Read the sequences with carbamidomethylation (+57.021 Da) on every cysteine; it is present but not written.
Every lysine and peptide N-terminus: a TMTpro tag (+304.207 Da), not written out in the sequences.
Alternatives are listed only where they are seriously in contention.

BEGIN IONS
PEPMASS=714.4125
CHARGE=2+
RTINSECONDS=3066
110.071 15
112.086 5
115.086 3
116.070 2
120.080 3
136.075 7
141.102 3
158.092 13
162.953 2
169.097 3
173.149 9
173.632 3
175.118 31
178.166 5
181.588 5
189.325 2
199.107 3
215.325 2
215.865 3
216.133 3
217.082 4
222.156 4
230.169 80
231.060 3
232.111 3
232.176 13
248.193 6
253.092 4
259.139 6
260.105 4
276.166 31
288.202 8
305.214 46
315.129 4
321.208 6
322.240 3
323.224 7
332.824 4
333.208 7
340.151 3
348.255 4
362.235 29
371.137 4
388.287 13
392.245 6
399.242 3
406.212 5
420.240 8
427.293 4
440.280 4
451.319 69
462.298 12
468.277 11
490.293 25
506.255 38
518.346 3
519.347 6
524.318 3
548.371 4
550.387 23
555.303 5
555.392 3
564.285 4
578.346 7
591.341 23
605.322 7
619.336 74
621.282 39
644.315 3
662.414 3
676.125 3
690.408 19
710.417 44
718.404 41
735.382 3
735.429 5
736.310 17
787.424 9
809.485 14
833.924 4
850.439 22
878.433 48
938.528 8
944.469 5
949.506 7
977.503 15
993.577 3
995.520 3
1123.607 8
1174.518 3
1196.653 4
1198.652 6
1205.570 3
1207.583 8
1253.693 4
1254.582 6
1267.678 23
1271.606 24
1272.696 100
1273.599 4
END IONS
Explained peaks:
mz,ion
451.319,y1
550.387,y2
710.417,y3
809.485,y4
938.528,y5
362.235,b1
490.293,b2
619.336,b3
718.404,b4
878.433,b5
977.503,b6
462.298,a2
591.341,a3
690.408,a4
850.439,a5
949.506,a6
305.214,tag ion
Possible identities:
1. GQEVCVK 99%
Elemental formula: C49[13C]14H108N12[15N]4O18S
Calculated monoisotopic mass: 1426.8099 Da
Precursor mass error: +0.4 ppm
Share of listed intensity explained: 41%
Cleavages seen: 6 of 6
Protein match: Eukaryotic translation initiation factor 5B (Eif5b, Q05D44)
Protein positions: 1150-1156
Neutral mass: 1426.810 Da
Order not fixed by the main ion series: none

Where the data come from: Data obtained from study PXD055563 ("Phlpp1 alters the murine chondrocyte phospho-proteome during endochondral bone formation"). Organism: Mus musculus. Sample conditions: material: chondrocytes; extract: total protein (unenriched); fraction: 02. The protein sample was treated with trypsin for digestion. MS used: Orbitrap Fusion Lumos.